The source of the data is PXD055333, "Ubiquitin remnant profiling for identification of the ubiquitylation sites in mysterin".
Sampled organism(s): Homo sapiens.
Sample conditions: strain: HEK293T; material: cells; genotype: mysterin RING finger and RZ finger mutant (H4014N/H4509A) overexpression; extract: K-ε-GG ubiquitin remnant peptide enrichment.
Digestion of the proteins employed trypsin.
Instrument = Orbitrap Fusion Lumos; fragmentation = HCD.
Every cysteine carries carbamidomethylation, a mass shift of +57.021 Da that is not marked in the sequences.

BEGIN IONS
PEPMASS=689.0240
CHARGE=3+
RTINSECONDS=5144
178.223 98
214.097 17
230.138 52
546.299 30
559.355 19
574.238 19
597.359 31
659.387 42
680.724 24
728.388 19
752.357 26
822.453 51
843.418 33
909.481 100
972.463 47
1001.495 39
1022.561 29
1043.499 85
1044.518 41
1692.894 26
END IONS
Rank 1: RLPVMMDEALSYLEK[GG]R, 99%
Modified residues: a diglycine remnant of ubiquitin on K15; Formula: C89H149N25O27S2; Monoisotopic mass: 2064.0496 Da; Intensity explained: 59%; Bonds covered: 9 of 15; From protein: Dolichyl-phosphate beta-glucosyltransferase (ALG5, Q9Y673); Position in protein: 79-94; Species: Homo sapiens; Precursor neutral mass: 2064.050 Da
Interpreted peaks:
  546.299 y3
  574.238 PVMMD internal
  597.359 b5
  659.387 y4
  728.388 b6
  822.453 y5
  843.418 b7
  909.481 y6
  972.463 b8
  1022.561 y7
  1043.499 b9